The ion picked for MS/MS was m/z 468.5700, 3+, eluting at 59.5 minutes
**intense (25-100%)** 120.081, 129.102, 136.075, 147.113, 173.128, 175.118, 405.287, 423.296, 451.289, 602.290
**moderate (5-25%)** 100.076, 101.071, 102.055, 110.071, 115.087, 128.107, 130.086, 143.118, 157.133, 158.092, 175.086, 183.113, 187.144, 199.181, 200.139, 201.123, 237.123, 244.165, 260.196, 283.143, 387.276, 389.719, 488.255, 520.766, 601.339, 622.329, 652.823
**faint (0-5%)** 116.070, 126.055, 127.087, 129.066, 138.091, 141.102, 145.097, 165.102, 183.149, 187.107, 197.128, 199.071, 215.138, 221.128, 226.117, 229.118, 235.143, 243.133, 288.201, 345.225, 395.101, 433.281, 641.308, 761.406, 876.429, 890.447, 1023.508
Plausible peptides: {"VTYFDRNYGLR": 0.90}
Modifications: none; Precursor mass error: -8.0 ppm; Backbone bonds with an ion: 8 of 10; Source protein: Dedicator of cytokinesis protein 6 (DOCK6, Q96HP0); Position in protein: 1838-1848; Taxon: Homo sapiens; Observed mass: 1402.688 Da; Order taken from the database: F4-D5, N7-Y8
Assignments: 175.118 [y1] | 288.201 [y2] | 345.225 [y3] | 622.329 [y5] | 389.719 [y6++] | 520.766 [y8++] | 652.823 [y10++] | 201.123 [b2] | 158.092 [y1-NH3] | 761.406 [y6-NH3] | 876.429 [y7-NH3] | 1023.508 [y8-NH3] | 183.113 [b2-H2O] | 173.128 [a2] | 120.081 [imm F] | 136.075 [imm Y]

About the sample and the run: The sample originates from Homo sapiens. Sample details: strain: HUVEC (primary human umbilical vein endothelial cells); material: endothelial cells; treatment: interleukin 1-beta; extract: nuclear protein fraction; method: label-free DDA, Q Exactive. Protein cleavage by trypsin. The spectra were recorded with HCD fragmentation.